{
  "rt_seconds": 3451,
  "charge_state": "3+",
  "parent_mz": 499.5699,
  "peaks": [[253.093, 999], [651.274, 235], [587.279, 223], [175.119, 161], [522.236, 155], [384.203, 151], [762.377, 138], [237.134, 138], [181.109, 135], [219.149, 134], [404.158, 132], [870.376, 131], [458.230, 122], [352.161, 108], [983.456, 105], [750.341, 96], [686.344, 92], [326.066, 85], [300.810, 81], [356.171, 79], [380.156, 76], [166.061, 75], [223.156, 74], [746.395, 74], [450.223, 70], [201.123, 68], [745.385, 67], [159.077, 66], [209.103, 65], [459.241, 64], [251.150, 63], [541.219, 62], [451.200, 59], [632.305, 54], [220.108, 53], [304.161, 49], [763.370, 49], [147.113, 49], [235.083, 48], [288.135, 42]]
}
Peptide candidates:
1. GTFAHLSELHC(+57.02)D(-18.01)K (strong)
Molecular formula: C65H97N19O20S
Calculated monoisotopic mass: 1495.6878 Da
Cleavages seen: 6 of 12
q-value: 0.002
Stretches of unproven order: G1-T2, F3-H5, S7-L9, C11-D12
Peak labels: y1 147.113, b2 159.077, b3-H2O 288.135, y3 404.158, y4 541.219, y10-H2O++ 587.279, y7 870.376, y8 983.456

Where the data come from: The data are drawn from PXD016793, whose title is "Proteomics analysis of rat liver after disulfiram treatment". Source organism: Rattus norvegicus. Sample details: strain: Sprague-Dawley; material: liver; treatment: disulfiram; dose: 100 mg/kg body weight; medium: standard diet; time: 12 weeks. Proteins were cut into peptides with trypsin. Instrument and fragmentation method: Q Exactive, HCD.